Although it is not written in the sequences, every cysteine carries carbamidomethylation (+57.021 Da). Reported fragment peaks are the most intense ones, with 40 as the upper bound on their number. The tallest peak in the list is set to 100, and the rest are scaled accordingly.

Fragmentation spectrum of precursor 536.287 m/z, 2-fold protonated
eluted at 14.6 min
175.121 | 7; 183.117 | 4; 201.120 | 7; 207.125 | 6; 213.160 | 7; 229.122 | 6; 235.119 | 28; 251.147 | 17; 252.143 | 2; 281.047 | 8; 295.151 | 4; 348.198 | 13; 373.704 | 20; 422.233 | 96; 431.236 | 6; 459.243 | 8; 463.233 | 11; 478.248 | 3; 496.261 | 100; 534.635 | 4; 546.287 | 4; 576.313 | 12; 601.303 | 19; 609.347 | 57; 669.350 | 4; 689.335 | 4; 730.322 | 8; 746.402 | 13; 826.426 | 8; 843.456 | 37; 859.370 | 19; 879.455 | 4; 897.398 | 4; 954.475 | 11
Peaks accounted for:
175.121	y1 +R
496.261	y4 +PSH
609.347	y5 +L
746.402	y6 +H
373.704	y6²⁺
843.456	y7 +P
422.233	y7²⁺
229.122	b2 +VE
463.233	b4 +PH
576.313	b5 +L
295.151	y2-NH3
478.248	y4-H2O
826.426	y7-NH3
954.475	y8-H2O
879.455	b8-H2O
201.120	a2
207.125	PH-CO internal
235.119	PH internal
669.350	PHLPSH internal
Match: VEPHLPSHR [very strong]
Elemental formula: C47H74N16O13 | Theoretical neutral mass: 1070.5621 Da | Matched intensity: 78% | Backbone bonds with an ion: 5 of 8 | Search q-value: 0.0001 | Precursor neutral mass: 1070.559 Da | Order not shown by the fragments: V1-E2, P6-H8

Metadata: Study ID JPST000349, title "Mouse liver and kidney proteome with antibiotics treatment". The specimen is from Mus musculus. Sample details: material: liver. Digest: trypsin. Analysis was carried out on TripleTOF 5600.